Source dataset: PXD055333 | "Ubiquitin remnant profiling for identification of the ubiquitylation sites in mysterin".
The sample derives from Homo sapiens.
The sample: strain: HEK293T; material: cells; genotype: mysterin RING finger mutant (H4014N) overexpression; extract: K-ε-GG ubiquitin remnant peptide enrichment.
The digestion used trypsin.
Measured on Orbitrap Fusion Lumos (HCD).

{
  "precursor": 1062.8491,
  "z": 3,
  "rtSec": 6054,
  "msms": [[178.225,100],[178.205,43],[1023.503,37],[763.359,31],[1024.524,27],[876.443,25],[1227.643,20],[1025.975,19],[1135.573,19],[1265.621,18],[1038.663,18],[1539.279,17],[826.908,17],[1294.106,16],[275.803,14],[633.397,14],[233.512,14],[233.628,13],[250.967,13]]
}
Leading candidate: VTK[GG]GAFGDMLDTPDPYVELFISTTPDSR
Reliability: 0.60
Measured neutral mass: 3185.525 Da
Fragment ions:
  763.36 y7
  876.44 y8
  1023.50 y9
  1025.98 b18 2+